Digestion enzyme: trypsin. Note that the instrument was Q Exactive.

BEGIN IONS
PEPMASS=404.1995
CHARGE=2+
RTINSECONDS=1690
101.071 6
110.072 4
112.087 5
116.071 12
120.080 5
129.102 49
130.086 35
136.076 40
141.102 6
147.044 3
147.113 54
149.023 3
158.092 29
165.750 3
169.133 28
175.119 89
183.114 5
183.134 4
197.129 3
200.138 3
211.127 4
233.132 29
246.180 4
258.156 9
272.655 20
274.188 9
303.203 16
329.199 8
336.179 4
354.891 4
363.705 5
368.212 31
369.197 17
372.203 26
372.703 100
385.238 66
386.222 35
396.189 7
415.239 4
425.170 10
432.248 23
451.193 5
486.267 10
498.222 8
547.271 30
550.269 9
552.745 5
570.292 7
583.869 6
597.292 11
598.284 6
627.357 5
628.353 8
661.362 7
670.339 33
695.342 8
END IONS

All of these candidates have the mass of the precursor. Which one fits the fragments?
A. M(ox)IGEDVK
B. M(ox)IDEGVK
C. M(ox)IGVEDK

It is B, M(ox)IDEGVK.

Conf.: 0.99
Assignments: 129.102 is y1-H2O | 130.086 is y1-NH3 | 147.113 is y1 | 197.129 is b2-CH4SO | 233.132 is a2 | 246.180 is y2 | 303.203 is y3 | 372.203 is parent-CH4SO^2 | 432.248 is y4 | 498.222 is b5-CH4SO | 547.271 is y5 | 597.292 is b6-CH4SO